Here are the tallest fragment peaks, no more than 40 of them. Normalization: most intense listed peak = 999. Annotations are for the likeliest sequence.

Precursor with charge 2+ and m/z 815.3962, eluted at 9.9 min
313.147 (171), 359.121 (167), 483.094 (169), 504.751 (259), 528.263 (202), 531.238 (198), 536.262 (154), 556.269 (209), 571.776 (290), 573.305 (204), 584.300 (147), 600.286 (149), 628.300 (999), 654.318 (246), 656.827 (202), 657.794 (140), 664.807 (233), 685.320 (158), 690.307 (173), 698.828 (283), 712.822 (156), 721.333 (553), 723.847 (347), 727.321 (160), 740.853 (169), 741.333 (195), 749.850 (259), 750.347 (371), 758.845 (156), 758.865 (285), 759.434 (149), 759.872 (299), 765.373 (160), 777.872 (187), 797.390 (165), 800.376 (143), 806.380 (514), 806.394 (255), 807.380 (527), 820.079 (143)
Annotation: 690.307 y7 | 758.865 y14 2+ | 313.147 b3 | 556.269 b5 | 528.263 b9 2+ | 628.300 b11 2+ | 721.333 b13 2+ | 749.850 b14 2+ | 800.376 y8-H2O | 750.347 y14-NH3 2+ | 712.822 b13-NH3 2+ | 741.333 b14-NH3 2+ | 806.380 p-H2O 2+
Peptide: [Acetyl]-AAQKDQQKDAEGEGL (99%)
PTMs: acetylation on the N-terminus
Elemental formula: C66H108N20O28
Monoisotopic mass: 1628.7642 Da
Intensity explained: 43%
Backbone bonds with an ion: 8 of 14
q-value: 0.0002
Residues the ladder does not order: A2-Q3, K4-D5, Q6-K8, A10-E11, G12-E13

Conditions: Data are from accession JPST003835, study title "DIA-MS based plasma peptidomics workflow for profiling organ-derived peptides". The origin of the sample is Mus musculus. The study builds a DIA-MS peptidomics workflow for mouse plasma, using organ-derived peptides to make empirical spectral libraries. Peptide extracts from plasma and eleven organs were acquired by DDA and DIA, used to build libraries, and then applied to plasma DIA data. Conditions of this sample: material: pancreas; extract: endogenous peptide extract. No digest: the peptides were measured without adding a protease. MS used: timsTOF HT.